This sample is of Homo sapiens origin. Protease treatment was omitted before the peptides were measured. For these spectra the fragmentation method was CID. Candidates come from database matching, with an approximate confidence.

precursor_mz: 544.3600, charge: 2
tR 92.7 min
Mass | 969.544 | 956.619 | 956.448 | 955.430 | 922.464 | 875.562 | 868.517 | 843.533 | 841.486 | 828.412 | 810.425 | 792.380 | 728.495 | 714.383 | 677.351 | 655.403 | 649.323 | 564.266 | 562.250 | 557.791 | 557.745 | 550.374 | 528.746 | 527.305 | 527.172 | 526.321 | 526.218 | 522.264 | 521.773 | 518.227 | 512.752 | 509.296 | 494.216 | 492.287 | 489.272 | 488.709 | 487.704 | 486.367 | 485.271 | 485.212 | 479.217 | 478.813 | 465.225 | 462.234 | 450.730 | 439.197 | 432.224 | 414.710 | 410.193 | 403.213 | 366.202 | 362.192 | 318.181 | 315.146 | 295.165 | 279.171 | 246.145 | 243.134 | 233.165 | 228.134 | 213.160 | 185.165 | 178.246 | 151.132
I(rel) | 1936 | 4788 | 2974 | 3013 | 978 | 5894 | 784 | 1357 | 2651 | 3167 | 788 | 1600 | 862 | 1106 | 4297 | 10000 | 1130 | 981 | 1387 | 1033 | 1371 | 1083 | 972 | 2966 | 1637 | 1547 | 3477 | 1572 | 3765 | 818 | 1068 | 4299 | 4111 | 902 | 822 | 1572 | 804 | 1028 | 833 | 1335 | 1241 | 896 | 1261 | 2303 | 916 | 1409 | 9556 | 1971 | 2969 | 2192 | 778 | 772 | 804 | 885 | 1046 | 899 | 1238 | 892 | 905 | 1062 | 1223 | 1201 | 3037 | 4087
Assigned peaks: {"185.165": "a2", "213.160": "b2", "478.813": "b8^2+", "486.367": "y4", "489.272": "b4", "728.495": "y6", "843.533": "b7", "875.562": "y7", "956.619": "b8"}
Call: VLFELKLLL (confidence 0.90)
Chemical formula: C55H94N10O12
Monoisotopic mass: 1086.7053 Da
Precursor mass error: +0.2 ppm
Organism: Homo sapiens